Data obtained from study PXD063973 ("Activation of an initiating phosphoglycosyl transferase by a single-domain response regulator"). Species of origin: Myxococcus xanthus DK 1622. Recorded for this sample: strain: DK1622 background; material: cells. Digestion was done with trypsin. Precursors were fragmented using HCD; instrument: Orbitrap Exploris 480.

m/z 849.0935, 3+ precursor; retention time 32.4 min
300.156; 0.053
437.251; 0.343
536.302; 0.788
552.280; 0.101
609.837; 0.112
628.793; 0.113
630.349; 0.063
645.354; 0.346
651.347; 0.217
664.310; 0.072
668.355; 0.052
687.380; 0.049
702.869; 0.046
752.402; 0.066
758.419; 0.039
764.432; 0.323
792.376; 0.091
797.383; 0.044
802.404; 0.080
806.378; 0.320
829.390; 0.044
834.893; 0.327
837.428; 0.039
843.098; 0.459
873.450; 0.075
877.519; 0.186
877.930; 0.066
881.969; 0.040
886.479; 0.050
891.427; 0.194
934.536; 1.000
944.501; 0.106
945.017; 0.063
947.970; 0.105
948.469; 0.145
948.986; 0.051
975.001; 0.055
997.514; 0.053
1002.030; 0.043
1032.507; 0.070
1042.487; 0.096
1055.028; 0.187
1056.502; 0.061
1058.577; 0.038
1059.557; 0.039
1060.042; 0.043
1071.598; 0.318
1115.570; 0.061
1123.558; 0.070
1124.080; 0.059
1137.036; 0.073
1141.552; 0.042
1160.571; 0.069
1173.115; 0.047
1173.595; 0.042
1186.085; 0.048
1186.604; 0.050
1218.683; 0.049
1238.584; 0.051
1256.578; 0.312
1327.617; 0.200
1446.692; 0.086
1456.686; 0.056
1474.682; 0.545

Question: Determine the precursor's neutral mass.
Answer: Neutral mass: 2544.259 Da; formula: (m/z − 1.00728) × 3.

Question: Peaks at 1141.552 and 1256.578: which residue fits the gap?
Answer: Observed difference: 115.026. Matching residue: aspartate (D). Residue mass: 115.027.

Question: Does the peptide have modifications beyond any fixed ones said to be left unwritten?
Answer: None to report.

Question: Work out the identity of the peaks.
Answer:
300.156 → b3+
437.251 → y3+
536.302 → y9++
552.280 → y4+
609.837 → y10++
628.793 → b11++
645.354 → y11++
651.347 → y5+
664.310 → b12++
702.869 → y12++
752.402 → y13++
764.432 → y6+
806.378 → b14++
834.893 → b15++
843.098 → p-H2O+++
877.519 → y7+
891.427 → b16++
934.536 → y8+
944.501 → y16++
947.970 → b17++
948.469 → b17++ isotope
997.514 → b18++
1002.030 → y17++
1042.487 → b9+
1055.028 → b19++
1071.598 → y9+
1123.558 → y19++
1141.552 → b10+
1173.115 → y20++
1186.085 → b21++
1238.584 → b11-H2O+
1256.578 → b11+
1327.617 → b12+
1446.692 → a13+
1456.686 → b13-H2O+
1474.682 → b13+

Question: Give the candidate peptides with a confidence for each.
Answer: EAVQDDRVEVDAFHGLLVDYVR - 99%

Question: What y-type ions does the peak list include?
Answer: y3, y4, y5, y6, y7, y8, y9, y10, y11, y12, y13, y16, y17, y19 and y20.

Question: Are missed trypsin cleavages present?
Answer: Missed cleavage count: 1; located after R7.

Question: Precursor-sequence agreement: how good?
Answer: Theoretical m/z 849.0942; mass error -0.9 ppm.

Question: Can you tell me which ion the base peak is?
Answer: The peak at m/z 934.536 belongs to y8+, i.e. the last 8 residues (GLLVDYVR), charge 1+.